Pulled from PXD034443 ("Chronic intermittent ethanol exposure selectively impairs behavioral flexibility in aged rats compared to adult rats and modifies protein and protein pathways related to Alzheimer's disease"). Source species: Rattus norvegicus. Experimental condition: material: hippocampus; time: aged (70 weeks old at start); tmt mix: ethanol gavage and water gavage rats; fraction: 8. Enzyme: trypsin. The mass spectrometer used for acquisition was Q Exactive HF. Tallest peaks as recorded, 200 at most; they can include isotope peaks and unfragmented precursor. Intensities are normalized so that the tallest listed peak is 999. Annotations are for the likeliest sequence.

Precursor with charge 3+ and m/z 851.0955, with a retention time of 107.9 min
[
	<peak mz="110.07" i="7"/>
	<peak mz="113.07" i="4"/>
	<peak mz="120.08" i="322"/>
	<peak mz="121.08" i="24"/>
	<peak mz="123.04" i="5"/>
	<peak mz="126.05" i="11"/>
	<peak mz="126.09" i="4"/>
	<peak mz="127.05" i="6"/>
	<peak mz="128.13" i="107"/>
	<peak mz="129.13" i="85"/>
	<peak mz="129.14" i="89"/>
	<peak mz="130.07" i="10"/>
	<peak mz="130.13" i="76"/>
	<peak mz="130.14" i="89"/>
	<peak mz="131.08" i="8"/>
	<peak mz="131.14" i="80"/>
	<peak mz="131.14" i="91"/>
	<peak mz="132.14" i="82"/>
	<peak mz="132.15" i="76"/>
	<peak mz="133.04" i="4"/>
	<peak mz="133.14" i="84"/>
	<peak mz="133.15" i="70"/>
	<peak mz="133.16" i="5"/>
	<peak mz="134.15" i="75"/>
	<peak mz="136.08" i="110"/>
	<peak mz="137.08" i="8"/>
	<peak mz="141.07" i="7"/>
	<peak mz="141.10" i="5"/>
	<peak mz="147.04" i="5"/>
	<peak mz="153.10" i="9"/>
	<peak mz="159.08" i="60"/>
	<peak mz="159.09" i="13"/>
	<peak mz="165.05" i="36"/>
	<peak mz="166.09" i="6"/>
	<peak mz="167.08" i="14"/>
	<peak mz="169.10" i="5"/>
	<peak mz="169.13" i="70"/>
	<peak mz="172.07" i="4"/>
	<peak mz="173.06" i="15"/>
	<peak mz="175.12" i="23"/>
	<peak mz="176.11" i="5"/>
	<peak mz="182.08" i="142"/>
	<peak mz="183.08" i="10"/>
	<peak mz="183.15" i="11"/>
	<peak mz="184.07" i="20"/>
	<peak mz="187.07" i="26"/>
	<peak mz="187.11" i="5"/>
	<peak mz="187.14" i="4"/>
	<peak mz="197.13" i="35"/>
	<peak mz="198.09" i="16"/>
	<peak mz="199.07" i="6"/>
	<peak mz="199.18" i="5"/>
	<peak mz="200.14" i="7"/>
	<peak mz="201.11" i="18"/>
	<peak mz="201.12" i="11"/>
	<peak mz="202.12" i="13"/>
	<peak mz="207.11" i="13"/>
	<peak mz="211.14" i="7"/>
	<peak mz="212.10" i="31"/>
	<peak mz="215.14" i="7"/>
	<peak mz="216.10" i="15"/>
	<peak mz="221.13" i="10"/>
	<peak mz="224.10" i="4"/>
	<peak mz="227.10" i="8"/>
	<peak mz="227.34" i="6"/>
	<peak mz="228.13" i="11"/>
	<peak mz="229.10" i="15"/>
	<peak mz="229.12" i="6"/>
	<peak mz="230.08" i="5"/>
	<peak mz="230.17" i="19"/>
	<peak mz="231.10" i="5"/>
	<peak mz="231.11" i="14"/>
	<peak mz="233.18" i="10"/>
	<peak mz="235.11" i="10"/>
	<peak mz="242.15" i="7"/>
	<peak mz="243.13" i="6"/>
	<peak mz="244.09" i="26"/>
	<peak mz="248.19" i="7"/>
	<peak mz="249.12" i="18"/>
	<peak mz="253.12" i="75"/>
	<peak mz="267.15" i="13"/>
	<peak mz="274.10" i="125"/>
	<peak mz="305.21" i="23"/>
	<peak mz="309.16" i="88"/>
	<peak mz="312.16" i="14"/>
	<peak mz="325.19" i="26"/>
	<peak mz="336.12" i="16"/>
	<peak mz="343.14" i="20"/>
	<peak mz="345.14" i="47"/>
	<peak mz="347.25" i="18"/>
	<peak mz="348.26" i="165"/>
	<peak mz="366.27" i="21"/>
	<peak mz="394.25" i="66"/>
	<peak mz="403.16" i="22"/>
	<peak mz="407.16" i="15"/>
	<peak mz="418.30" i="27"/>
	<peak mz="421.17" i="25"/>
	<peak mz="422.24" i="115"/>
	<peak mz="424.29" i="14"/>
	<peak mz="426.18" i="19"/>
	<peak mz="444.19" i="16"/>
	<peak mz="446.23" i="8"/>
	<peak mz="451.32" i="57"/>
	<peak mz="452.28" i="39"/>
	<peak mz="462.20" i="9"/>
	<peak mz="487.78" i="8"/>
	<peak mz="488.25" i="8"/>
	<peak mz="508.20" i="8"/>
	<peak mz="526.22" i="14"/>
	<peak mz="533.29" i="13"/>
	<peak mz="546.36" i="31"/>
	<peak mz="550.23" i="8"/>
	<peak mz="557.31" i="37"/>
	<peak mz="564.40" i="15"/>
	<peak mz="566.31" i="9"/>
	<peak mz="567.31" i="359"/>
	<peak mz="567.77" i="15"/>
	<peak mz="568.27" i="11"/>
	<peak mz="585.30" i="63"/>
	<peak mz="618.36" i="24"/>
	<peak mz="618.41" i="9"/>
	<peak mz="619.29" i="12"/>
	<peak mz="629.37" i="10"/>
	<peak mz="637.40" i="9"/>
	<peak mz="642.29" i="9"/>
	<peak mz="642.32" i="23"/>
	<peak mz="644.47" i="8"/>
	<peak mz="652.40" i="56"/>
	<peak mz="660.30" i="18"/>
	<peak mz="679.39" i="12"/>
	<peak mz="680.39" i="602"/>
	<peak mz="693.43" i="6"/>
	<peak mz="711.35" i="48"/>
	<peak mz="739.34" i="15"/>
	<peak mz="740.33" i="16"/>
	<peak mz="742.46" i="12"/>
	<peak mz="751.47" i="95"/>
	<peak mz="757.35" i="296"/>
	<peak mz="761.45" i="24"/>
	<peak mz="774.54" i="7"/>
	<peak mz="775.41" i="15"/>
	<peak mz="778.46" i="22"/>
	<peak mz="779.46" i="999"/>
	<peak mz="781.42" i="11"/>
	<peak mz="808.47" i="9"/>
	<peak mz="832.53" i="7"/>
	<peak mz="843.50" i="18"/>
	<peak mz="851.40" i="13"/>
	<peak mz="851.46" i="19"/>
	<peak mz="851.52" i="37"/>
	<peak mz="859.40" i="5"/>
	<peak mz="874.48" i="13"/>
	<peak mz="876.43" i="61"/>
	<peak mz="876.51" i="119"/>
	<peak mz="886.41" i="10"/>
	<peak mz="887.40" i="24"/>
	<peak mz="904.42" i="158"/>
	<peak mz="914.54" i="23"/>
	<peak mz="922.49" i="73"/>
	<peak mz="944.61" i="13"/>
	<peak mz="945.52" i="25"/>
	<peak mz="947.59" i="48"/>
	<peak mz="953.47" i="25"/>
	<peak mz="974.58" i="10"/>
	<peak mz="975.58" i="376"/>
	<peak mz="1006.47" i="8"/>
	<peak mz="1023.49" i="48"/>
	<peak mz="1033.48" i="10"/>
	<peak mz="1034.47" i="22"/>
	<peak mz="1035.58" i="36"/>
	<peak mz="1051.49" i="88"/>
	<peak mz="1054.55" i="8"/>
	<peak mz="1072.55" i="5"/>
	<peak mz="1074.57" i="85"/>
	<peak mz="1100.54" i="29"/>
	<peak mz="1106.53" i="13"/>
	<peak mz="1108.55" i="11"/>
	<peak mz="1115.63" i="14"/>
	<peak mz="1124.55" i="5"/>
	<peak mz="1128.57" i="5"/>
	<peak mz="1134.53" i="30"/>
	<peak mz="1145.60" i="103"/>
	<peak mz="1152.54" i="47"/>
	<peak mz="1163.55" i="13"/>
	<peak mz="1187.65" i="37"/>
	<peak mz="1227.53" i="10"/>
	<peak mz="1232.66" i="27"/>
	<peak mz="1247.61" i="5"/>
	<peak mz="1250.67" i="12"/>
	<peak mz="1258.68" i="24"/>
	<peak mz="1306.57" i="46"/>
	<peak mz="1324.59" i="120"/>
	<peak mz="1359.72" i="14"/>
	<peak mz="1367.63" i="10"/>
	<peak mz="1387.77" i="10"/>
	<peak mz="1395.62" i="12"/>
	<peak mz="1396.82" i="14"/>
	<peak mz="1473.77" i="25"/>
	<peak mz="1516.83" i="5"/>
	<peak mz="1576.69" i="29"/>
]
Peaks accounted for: 779.46 (b4), 680.39 (b3), 975.58 (b6), 567.31 (b2), 120.08 (immonium F), 182.08 (y1), 274.10 (int TGD), 876.51 (b5), 422.24 (int PPNL), 136.08 (immonium Y), 128.13 (tag reporter), 751.47 (a4), 131.14 (tag reporter), 129.14 (tag reporter), 130.14 (tag reporter), 309.16 (int PPN), 129.13 (tag reporter), 133.14 (tag reporter), 132.14 (tag reporter), 131.14 (tag reporter), 132.15 (tag reporter), 130.13 (tag reporter), 253.12 (y2), 134.15 (tag reporter), 169.13 (int VP-CO), 133.15 (tag reporter), 585.30 (int PPNLY), 159.08 (int TG), 652.40 (a3), 947.59 (a6), 345.14 (int TGDA), 452.28 (b1), 197.13 (int VP), 212.10 (int PN), 1576.69 (y14), 187.07 (int DA), 325.19 (int PNL), 244.09 (int GDA), 421.17 (int FTGD), 618.36 (int PVPPNL), 121.08 (immonium F isotope), 761.45 (b4-H2O), 305.21 (intact tag), 642.32 (int PPNLYG), 660.30 (int PNLYGD), 249.12 (int FT), 336.12 (int YGD), 407.16 (y4-H2O), 173.06 (int GD), 1396.82 (b10), 424.29 (a1), 526.22 (y5), 231.11 (int FT-H2O), 201.12 (int DL-CO), 228.13 (int NL), 235.11 (y2-H2O), 183.08 (y1 isotope), 221.13 (int FT-CO), 131.08 (int TG-CO), 488.25 (int PNLY), 508.20 (y5-H2O), 137.08 (immonium Y isotope), 200.14 (int NL-CO), 141.07 (int TG-H2O), 229.12 (int DL), 133.16 (tag reporter)
Possible peptides:
1. [TMTpro]-FDLVPVPPNLYGDFFTGDAY - confident
Modifications: a TMTpro tag on the N-terminus
Theoretical neutral mass: 2550.2643 Da
Error: +0.1 ppm
Intensity explained: 64%
Cleavages seen: 10 of 19
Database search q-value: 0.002
Termini: one end was not made by the enzyme
Stretches of unproven order: P7-L10, Y11-F15, T16-D18